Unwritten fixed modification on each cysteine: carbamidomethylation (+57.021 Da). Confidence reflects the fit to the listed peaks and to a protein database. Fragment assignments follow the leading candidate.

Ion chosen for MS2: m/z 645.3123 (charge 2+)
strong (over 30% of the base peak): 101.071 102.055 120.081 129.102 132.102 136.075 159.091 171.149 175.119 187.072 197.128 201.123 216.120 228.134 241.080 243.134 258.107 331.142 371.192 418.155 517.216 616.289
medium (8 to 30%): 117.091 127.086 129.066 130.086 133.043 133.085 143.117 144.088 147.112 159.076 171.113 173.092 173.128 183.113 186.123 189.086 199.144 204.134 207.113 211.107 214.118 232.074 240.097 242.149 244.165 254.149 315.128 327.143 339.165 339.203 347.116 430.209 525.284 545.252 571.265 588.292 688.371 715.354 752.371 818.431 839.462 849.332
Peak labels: {"132.102": "y(1) +L", "199.144": "b(2) +VV", "545.252": "b(4) +WC", "616.289": "b(5) +A", "715.354": "b(6) +V", "243.134": "y(2)-H2O", "371.192": "y(3)-H2O", "171.149": "a(2)", "588.292": "a(5)", "228.134": "int. AVG", "315.128": "int. GEQ", "331.142": "int. CAV", "418.155": "int. WCA", "101.071": "imm(Q)", "102.055": "imm(E)", "133.043": "imm(C(cam))", "159.091": "imm(W)"}
Interpretation: VVWCAVGEQEL (confidence 0.99)
Chemical formula: C57H88N14O18S; Explained intensity: 38%; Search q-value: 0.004; Stretches of unproven order: W3-C4, G7-E10

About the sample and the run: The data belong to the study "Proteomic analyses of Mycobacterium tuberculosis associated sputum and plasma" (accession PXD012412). Organisms in this study: Mycobacterium tuberculosis and Homo sapiens. Recorded for this sample: extract: FASP tryptic digest. Protease for the digest: trypsin. Spectra were recorded on Q Exactive using HCD fragmentation.